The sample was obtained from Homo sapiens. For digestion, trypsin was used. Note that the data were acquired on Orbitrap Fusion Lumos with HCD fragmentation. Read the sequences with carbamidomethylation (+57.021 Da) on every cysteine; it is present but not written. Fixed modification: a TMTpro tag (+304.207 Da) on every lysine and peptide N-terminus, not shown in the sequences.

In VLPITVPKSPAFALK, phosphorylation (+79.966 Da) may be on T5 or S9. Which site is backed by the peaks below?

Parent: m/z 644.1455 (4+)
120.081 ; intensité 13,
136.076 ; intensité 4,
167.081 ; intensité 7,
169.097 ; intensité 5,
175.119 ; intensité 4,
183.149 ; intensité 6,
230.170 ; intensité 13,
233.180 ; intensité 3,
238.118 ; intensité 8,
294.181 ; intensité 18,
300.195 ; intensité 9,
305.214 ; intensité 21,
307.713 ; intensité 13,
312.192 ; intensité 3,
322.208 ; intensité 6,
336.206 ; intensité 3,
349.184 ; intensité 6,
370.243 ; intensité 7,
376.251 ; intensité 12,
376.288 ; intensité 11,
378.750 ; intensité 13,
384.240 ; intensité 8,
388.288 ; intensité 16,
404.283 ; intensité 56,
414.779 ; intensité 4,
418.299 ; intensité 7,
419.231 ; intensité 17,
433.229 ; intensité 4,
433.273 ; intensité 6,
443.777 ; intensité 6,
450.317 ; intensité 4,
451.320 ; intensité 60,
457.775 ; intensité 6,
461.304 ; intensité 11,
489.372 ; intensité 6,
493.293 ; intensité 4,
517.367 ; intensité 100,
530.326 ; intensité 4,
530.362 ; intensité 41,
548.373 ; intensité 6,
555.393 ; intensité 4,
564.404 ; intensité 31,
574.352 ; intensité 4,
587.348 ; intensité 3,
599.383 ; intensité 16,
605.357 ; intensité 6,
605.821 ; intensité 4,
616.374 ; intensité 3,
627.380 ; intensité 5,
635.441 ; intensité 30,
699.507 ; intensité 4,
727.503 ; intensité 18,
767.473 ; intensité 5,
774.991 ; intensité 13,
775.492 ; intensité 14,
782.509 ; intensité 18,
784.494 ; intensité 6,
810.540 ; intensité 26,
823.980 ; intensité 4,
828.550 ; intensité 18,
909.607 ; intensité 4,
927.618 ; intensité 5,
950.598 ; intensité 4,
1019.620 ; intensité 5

The modification is located at S9, i.e. VLPITVPKS(ph)PAFALK. S9 fits y9 2+ at 823.980, b5 at 828.550 and b6 at 927.618; the alternative, T5, fails to.

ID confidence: 0.99
Labelled peaks: 120.081 -> imm. F, 169.097 -> int PA, 294.181 -> int PIT-H2O, 305.214 -> tag ion, 312.192 -> int PIT, 376.288 -> a1, 404.283 -> b1, 451.320 -> y1, 489.372 -> a2, 517.367 -> b2, 530.362 -> int PK, 564.404 -> y2, 635.441 -> y3, 699.507 -> a4, 727.503 -> b4, 774.991 -> y9-H3PO4 2+, 775.492 -> y9-H3PO4 2+ isotope, 782.509 -> y4, 810.540 -> b5-H2O, 823.980 -> y9 2+, 828.550 -> b5, 909.607 -> b6-H2O, 927.618 -> b6, 950.598 -> y6, 1019.620 -> y7-H3PO4